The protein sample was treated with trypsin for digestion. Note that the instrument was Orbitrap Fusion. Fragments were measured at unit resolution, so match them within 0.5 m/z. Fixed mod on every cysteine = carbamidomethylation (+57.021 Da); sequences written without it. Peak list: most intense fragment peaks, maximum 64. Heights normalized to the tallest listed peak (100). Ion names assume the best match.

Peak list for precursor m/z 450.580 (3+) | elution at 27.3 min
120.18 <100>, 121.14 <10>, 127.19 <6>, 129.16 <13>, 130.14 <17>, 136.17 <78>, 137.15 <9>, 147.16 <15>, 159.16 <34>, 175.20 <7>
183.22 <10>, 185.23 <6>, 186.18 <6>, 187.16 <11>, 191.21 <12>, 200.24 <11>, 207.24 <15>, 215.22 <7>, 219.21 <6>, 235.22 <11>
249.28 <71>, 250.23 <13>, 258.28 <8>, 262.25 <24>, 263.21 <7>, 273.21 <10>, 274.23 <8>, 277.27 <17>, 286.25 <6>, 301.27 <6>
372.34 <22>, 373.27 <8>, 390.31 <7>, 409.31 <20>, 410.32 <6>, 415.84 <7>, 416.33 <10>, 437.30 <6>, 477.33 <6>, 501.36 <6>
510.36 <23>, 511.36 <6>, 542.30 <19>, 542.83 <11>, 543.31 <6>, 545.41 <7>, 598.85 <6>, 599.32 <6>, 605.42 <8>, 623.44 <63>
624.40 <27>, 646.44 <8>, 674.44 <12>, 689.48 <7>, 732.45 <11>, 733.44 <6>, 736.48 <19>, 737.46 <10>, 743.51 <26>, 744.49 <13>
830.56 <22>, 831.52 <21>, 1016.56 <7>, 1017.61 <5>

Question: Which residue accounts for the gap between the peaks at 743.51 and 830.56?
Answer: The observed gap, 87.05, agrees with the residue mass of serine (S), 87.03.

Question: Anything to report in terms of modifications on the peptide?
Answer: No, none to report.

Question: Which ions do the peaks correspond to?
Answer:
m/z 147.16: y1 +K
m/z 416.33: y3 +IR
m/z 545.41: y4 +E
m/z 273.21: y4++
m/z 646.44: y5 +T
m/z 743.51: y6 +P
m/z 372.34: y6++
m/z 830.56: y7 +S
m/z 415.84: y7++
m/z 1016.56: y8 +W
m/z 235.22: b2 +FS
m/z 129.16: y1-H2O
m/z 130.14: y1-NH3
m/z 286.25: y2-NH3
m/z 207.24: a2
m/z 120.18: Imm-F
m/z 159.16: Imm-W
m/z 744.49: y6 isotope
m/z 1017.61: y8 isotope

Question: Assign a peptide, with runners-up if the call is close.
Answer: {"FSVWSPTEIRK": 0.99}

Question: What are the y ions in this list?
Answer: y1, y3, y4, y5, y6, y7 and y8.

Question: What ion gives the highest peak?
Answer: Peak m/z 120.18 -> Imm-F: the immonium ion of phenylalanine.